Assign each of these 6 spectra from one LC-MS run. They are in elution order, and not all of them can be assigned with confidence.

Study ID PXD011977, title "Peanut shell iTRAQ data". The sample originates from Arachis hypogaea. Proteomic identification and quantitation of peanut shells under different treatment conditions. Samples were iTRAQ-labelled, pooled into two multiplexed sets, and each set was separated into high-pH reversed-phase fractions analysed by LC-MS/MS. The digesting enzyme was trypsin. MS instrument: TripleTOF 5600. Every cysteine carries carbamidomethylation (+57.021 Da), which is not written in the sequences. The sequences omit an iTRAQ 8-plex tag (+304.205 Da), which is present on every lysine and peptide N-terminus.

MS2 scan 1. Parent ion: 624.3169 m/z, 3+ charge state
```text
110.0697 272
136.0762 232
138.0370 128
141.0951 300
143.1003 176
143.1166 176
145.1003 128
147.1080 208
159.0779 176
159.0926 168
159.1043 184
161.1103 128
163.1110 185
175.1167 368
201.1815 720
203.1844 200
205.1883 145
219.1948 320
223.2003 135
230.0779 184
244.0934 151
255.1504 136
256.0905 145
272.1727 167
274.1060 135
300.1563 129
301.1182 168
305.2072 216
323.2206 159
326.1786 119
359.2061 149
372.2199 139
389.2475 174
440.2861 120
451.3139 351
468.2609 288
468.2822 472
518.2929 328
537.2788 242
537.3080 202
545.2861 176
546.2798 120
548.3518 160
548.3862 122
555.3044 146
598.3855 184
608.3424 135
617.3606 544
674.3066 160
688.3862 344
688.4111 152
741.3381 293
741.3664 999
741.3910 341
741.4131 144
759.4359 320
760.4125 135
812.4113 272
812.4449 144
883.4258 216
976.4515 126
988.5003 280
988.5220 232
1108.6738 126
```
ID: YSADAAGGDAAVELTR
P(correct): 99%
Calculated mass: 1869.9375 Da | Precursor mass error: -4.6 ppm
Assignments: 741.37 = b4; 617.36 = y5; 468.28 = b1; 175.12 = y1; 518.29 = y4; 759.44 = y7; 988.50 = y10; 812.41 = b5; 136.08 = Imm-Y; 537.31 = b2-H2O; 230.08 = internal-GGD; 389.25 = y3; 688.41 = y6; 244.09 = internal-GDA; 555.30 = b2; 741.41 = y7-H2O; 372.22 = y3-NH3; 608.34 = b3-H2O; 300.16 = internal-AVE; 440.29 = a1

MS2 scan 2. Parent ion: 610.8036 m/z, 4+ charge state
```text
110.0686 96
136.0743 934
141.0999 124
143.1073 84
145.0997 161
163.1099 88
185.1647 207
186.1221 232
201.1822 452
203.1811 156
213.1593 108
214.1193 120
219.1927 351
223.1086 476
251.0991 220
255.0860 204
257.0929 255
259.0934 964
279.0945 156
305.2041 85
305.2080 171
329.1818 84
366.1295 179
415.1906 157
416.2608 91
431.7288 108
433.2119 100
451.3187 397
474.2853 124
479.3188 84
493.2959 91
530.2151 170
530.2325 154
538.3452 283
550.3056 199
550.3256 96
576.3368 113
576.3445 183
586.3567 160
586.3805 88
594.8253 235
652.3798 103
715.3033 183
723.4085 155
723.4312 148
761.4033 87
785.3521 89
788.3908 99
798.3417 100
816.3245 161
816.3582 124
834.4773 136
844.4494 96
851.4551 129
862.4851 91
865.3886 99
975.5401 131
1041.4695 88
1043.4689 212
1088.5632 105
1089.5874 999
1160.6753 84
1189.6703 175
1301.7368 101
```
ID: TSGVSDYFAQDELHGLALGR
P(correct): 60%
Also possible: something else (prob. 40%)
Assignments: 136.07 = Imm-Y; 550.31 = b3; 586.36 = y6; 723.43 = y7; 851.46 = b6; 110.07 = Imm-H; 416.26 = y4; 493.30 = b2

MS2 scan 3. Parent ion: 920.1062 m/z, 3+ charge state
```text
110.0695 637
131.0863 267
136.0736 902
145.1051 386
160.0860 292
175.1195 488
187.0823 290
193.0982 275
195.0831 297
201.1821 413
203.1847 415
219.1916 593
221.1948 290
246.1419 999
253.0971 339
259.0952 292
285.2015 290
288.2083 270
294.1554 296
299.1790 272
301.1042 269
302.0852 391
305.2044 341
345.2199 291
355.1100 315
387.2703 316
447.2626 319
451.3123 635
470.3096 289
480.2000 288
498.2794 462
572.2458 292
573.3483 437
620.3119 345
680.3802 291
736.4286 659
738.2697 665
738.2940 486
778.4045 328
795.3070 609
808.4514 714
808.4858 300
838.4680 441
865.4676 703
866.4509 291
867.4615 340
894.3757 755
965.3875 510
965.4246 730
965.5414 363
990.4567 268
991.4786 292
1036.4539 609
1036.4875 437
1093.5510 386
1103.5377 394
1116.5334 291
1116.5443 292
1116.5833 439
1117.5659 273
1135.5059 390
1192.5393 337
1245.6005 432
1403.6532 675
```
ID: EGEAQGNLFLDDDELPEMK
P(correct): 60%
Also possible: something else (prob. 40%)
Assignments: 808.45 = y4; 451.31 = y1; 620.31 = b3

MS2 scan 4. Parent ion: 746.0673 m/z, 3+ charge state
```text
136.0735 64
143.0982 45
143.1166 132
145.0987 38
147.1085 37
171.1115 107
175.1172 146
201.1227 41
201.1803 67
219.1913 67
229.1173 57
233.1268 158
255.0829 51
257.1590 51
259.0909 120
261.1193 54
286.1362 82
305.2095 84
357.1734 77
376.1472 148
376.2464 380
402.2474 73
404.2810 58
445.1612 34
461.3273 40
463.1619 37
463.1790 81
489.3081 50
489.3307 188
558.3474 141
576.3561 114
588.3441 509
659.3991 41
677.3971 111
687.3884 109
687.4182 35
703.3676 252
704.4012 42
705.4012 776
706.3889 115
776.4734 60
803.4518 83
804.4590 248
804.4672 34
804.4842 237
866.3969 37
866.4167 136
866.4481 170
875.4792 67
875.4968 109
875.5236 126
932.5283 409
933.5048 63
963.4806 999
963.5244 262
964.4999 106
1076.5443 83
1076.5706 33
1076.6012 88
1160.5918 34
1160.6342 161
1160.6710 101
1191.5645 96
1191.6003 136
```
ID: ALSEVAGIDLPYDSVGAVR
P(correct): 99%
Calculated mass: 2235.2054 Da | Precursor mass error: -11.3 ppm | Protein: NADH dehydrogenase [ubiquinone] iron-sulfur protein 1, mitochondrial (Ahy_A03g011295, A0A445DQB8) | Protein's organism: Arachis hypogaea
Assignments: 963.48 = y9; 705.40 = b4; 588.34 = y6; 932.53 = b7; 376.25 = b1; 703.37 = y7; 804.48 = b5; 489.33 = b2; 866.45 = y8; 1160.63 = b9; 233.13 = internal-PY-CO; 376.15 = internal-PYD; 175.12 = y1; 558.35 = b3-H2O; 1191.60 = y11; 143.12 = internal-VA-CO; 875.52 = b6; 576.36 = b3; 687.39 = b4-H2O; 171.11 = internal-VA; 305.21 = tag ion; 286.14 = internal-GID; 463.18 = internal-PYDS; 357.17 = internal-EVAG; 402.25 = y4; 136.07 = Imm-Y; 776.47 = a5; 229.12 = internal-EV; 261.12 = internal-PY; 257.16 = y2-NH3; 201.12 = internal-LS; 461.33 = a2; 1076.57 = y10

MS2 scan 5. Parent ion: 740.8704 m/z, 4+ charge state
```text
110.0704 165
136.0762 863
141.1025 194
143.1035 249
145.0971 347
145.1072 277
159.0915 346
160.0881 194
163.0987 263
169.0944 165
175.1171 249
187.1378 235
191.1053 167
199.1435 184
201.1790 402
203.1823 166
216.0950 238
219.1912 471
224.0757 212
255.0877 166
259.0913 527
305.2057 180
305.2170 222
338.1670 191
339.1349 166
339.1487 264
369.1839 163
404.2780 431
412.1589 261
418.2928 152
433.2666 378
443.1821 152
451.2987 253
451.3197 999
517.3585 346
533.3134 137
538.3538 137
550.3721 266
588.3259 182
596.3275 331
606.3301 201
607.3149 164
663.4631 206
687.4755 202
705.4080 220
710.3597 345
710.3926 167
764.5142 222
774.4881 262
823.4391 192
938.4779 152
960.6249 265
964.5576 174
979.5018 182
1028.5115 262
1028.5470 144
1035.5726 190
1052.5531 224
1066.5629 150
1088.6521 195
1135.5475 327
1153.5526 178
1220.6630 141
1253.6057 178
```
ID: QYNLDNTIDGFYIAPAFM(+15.99)DK
P(correct): 90%
Calculated mass: 2959.4887 Da | Precursor mass error: -12.2 ppm
Assignments: 136.08 = Imm-Y; 433.27 = b1; 596.33 = b2; 1135.55 = b7-H2O; 1035.57 = y7-CH4SO; 938.48 = b5

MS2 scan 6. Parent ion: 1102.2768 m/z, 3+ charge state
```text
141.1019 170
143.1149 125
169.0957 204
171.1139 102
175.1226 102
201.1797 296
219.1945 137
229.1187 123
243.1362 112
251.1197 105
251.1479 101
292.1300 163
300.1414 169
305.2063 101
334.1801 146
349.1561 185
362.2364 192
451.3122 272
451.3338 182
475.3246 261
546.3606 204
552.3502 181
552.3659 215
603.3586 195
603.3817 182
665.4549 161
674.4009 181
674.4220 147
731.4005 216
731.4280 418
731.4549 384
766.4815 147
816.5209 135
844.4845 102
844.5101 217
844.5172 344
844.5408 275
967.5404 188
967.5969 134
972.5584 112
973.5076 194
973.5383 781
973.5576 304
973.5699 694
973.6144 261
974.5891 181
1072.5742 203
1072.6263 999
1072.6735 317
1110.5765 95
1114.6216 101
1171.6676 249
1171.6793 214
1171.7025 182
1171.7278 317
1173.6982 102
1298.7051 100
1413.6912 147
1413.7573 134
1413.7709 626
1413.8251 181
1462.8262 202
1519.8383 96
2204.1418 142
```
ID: GLAGAGLEVVQYGLASTPAMFNSTLTK
P(correct): 99%
Calculated mass: 3303.7998 Da | Precursor mass error: +2.6 ppm
Assignments: 1072.63 = b9; 1413.77 = y10; 731.43 = b6; 844.52 = b7; 973.56 = b8; 451.31 = y1; 475.32 = b2; 552.37 = y2; 546.36 = b3; 1462.83 = b12; 362.24 = b1; 603.38 = b4; 1171.70 = b10; 665.45 = y3; 674.42 = b5; 816.52 = a7; 1114.62 = y7; 1298.71 = y9-H2O; 1519.84 = b13